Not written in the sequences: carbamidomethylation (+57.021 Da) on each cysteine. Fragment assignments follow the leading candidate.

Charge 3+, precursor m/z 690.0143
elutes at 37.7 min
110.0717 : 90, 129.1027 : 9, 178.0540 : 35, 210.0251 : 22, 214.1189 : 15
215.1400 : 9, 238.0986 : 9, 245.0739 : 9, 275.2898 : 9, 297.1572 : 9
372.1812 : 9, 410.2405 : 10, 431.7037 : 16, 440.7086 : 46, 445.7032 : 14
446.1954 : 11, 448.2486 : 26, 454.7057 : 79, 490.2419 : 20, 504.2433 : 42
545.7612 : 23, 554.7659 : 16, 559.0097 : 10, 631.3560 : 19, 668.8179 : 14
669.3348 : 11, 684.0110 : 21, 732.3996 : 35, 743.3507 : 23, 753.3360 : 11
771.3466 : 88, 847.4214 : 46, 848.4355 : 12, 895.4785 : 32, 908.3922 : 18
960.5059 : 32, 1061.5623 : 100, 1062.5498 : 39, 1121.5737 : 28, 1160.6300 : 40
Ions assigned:
mz,ion
110.0717,immonium H
215.1400,int. TL
445.7032,b_7-H2O++
446.1954,b_7-NH3++
454.7057,b_7++
504.2433,b_8++
545.7612,b_9-H2O++
554.7659,b_9++
631.3560,y_6
668.8179,b_11++
684.0110,parent-H2O+++
732.3996,y_7
743.3507,a_6
753.3360,b_6-H2O
771.3466,b_6
847.4214,y_8
908.3922,b_7
960.5059,y_9
1061.5623,y_10
1160.6300,y_11
Top candidate: ECREPVHVTLDTSLQGAR
Reliability: fairly high, 90%
PTMs: only the fixed ones | Chemical formula: C85H142N28O30S | Error: +2.1 ppm | Share of listed intensity explained: 66% | Bond coverage: 7 of 17 | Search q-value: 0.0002 | Residues whose order the peaks leave open: E1-V6, S13-R18

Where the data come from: The digesting enzyme was trypsin. The instrument was Q Exactive, and the fragmentation method was HCD.